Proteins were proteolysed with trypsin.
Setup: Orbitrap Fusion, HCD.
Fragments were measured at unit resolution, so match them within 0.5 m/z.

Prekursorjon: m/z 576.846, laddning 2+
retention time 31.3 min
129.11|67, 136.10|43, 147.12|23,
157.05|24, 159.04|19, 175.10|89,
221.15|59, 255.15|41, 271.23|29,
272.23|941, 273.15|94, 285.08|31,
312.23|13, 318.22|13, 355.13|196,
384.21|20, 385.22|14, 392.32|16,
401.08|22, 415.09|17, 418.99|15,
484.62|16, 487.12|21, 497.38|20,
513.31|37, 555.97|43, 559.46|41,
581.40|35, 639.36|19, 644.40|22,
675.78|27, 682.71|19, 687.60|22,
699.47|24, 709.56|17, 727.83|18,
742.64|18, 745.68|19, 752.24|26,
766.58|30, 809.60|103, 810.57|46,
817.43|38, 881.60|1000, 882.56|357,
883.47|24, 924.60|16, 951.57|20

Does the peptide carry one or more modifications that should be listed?
Nope.

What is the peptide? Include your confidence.
IQLREQLPR (90%)

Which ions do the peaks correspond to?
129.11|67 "?", 136.10|43 "?", 147.12|23 "?",
157.05|24 "y1-H2O", 159.04|19 "?", 175.10|89 "y1",
221.15|59 "?", 255.15|41 "y2-NH3", 271.23|29 "?",
272.23|941 "y2", 273.15|94 "?", 285.08|31 "?",
312.23|13 "?", 318.22|13 "?", 355.13|196 "b3",
384.21|20 "?", 385.22|14 "?", 392.32|16 "?",
401.08|22 "?", 415.09|17 "?", 418.99|15 "?",
484.62|16 "?", 487.12|21 "?", 497.38|20 "?",
513.31|37 "y4", 555.97|43 "?", 559.46|41 "?",
581.40|35 "?", 639.36|19 "?", 644.40|22 "?",
675.78|27 "?", 682.71|19 "?", 687.60|22 "?",
699.47|24 "?", 709.56|17 "?", 727.83|18 "?",
742.64|18 "?", 745.68|19 "?", 752.24|26 "?",
766.58|30 "?", 809.60|103 "?", 810.57|46 "?",
817.43|38 "?", 881.60|1000 "b7", 882.56|357 "b7+i",
883.47|24 "?", 924.60|16 "?", 951.57|20 "?"